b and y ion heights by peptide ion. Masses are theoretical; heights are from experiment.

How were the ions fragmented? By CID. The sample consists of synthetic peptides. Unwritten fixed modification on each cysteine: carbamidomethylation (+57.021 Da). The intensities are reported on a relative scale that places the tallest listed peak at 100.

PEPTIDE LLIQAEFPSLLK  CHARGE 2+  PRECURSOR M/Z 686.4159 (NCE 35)
227.175 23 b2
260.197 14 y2
340.259 11 b3
373.281 5 y3
417.242 2 y7++
460.313 7 y4
468.318 13 b4
516.790 15 y9++
539.355 31 b5
557.366 65 y5
573.332 86 y10++
668.398 100 b6
704.434 48 y6
815.466 36 b7
833.477 66 y7
904.514 94 y8
912.519 3 b8
999.551 6 b9
1032.572 68 y9
1112.635 26 b10
1145.656 31 y10
1225.719 23 b11
1258.741 1 y11

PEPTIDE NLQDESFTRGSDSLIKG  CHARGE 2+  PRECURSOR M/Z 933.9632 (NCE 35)
317.218 6 y3
356.193 5 b3
430.302 3 y4
471.220 6 b4
517.285 41 y10++
517.334 41 y5
546.259 3 b9++
600.262 3 b5
618.286 4 b11++
632.361 6 y6
634.336 4 y12++
675.800 5 b12++
687.294 6 b6
698.857 29 y13++
719.316 17 b13++
719.393 17 y7
756.370 7 y14++
775.858 11 b14++
776.415 13 y8
820.400 16 y15++
832.400 11 b15++
834.363 4 b7
876.942 11 y16++
896.447 5 b16++
1033.564 8 y10
1091.512 18 b9
1148.533 2 b10
1180.632 5 y11
1235.565 9 b11
1267.664 18 y12
1350.592 100 b12
1396.707 17 y13
1437.624 13 b13
1511.734 9 y14
1550.708 45 b14
1639.792 2 y15
1663.792 75 b15

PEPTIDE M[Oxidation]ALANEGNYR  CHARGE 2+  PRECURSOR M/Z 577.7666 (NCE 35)
175.119 3 y1
219.080 27 b2
332.164 44 b3
338.182 15 y2
376.670 1 y6++
403.201 17 b4
412.188 1 y7++
452.225 6 y3
468.730 4 y8++
504.249 1 y9++
509.247 37 y4
517.244 6 b5
638.289 20 y5
646.286 9 b6
703.308 1 b7
752.332 56 y6
817.351 5 b8
823.369 100 y7
936.453 37 y8
980.414 4 b9
1007.490 3 y9

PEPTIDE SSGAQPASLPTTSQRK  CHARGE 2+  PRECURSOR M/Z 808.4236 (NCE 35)
232.093 1 b3
303.130 5 b4
303.214 5 y2
431.188 7 b5
431.272 7 y3
509.288 1 y9++
518.305 4 y4
528.241 1 b6
593.333 21 y11++
599.278 3 b7
619.352 4 y5
657.362 3 y12++
686.310 3 b8
692.881 3 y13++
720.400 2 y6
721.392 11 y14++
735.371 2 b15++
764.908 3 y15++
799.394 34 b9
817.453 61 y7
896.447 1 b10
930.537 15 y8
997.495 1 b11
1017.569 15 y9
1088.606 5 y10
1098.543 1 b12
1185.575 100 b13
1185.659 100 y11
1313.633 3 b14
1313.717 3 y12
1384.754 1 y13
1441.776 1 y14
1469.734 1 b15

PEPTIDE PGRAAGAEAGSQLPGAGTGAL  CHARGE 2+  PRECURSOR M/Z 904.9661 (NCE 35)
311.183 1 b3
361.208 1 y4
382.220 2 b4
418.230 2 y5
453.257 3 b5
463.228 1 b11++
489.267 2 y6
510.278 2 b6
527.257 1 b12++
546.288 2 y7
581.315 4 b7
632.326 1 b14++
643.341 92 y8
660.836 1 b15++
696.355 6 b16++
710.358 13 b8
724.866 3 b17++
756.425 13 y9
775.390 4 b18++
781.395 9 b9
803.900 6 b19++
827.929 1 y19++
838.417 4 b10
839.419 26 b20++
856.440 2 y20++
884.484 2 y10
925.449 2 b11
971.516 1 y11
1028.537 4 y12
1053.507 14 b12
1099.574 5 y13
1166.591 100 b13
1228.617 2 y14
1263.644 2 b14
1299.654 1 y15
1320.666 3 b15
1356.675 2 y16
1391.703 8 b16
1427.713 1 y17
1448.724 1 b17
1498.750 1 y18
1549.772 1 b18
1654.851 1 y19

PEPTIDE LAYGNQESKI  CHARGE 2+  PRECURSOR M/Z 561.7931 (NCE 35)
185.128 9 b2
260.197 6 y2
347.229 10 y3
348.192 6 b3
359.690 1 y6++
388.201 1 y7++
405.213 2 b4
469.733 100 y8++
476.271 5 y4
496.246 13 b9++
505.251 10 y9++
519.256 3 b5
604.330 3 y5
647.315 4 b6
718.373 8 y6
775.394 29 y7
776.357 15 b7
863.389 9 b8
938.458 47 y8
991.484 7 b9
1009.495 6 y9

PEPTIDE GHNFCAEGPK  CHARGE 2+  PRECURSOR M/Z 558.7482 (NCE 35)
195.088 33 b2
244.166 3 y2
251.137 2 y5++
301.187 17 y3
309.131 9 b3
331.152 1 y6++
344.137 1 b6++
408.658 1 b7++
430.230 6 y4
437.169 1 b8++
456.199 8 b4
461.708 1 y8++
485.695 2 b9++
501.267 9 y5
530.237 12 y9++
616.230 4 b5
661.297 20 y6
687.267 5 b6
808.366 43 y7
816.309 18 b7
873.331 4 b8
922.409 100 y8
970.384 2 b9

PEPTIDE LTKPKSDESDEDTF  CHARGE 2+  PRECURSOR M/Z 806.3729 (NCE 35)
267.134 7 y2
343.234 5 b3
382.161 1 y3
385.724 1 b7++
440.287 1 b4
511.203 5 y4
551.275 6 b10++
568.382 7 b5
586.733 1 y10++
615.796 10 b11++
626.230 3 y5
635.260 2 y11++
655.414 4 b6
673.310 75 b12++
699.307 33 y12++
713.262 5 y6
723.833 100 b13++
749.831 7 y13++
770.441 21 b7
842.305 8 y7
899.483 17 b8
957.332 1 y8
986.515 9 b9
1044.364 5 y9
1101.542 28 b10
1172.459 2 y10
1230.585 18 b11
1269.512 72 y11
1345.612 22 b12
1397.607 6 y12
1446.659 2 b13
1498.654 1 y13

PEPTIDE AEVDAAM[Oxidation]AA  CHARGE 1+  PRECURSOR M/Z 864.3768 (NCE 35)
300.155 1 b3
308.127 5 y3
379.165 5 y4
415.182 1 b4
450.202 5 y5
486.219 5 b5
557.257 19 b6
565.229 6 y6
664.297 9 y7
704.292 59 b7
775.329 100 b8
793.340 2 y8

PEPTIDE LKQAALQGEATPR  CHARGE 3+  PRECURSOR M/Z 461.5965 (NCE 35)
136.589 1 y2++
175.119 2 y1
187.113 5 y3++
221.145 1 b4++
222.632 1 y4++
242.186 16 b2
256.663 1 b5++
272.172 16 y2
287.153 2 y5++
313.205 12 b6++
315.664 13 y6++
373.219 28 y3
377.235 65 b7++
379.693 37 y7++
405.745 7 b8++
436.235 36 y8++
441.282 17 b4
444.257 60 y4
470.267 25 b9++
471.754 11 y9++
505.785 17 b10++
507.272 3 y10++
512.319 26 b5
556.309 6 b11++
571.302 17 y11++
573.299 17 y5
625.403 42 b6
630.321 100 y6
635.349 7 y12++
753.462 15 b7
758.379 7 y7
810.483 3 b8
871.463 1 y8
939.526 1 b9
942.500 1 y9
1010.563 1 b10
1013.537 1 y10
1111.611 1 b11

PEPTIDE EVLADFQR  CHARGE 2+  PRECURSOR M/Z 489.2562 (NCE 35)
175.119 12 y1
229.118 13 b2
283.140 1 y4++
303.178 16 y2
318.659 1 y5++
342.202 6 b3
375.201 39 y6++
413.239 4 b4
424.735 1 y7++
450.246 35 y3
528.266 2 b5
565.273 100 y4
636.310 47 y5
675.335 1 b6
749.394 31 y6
803.393 3 b7
848.462 1 y7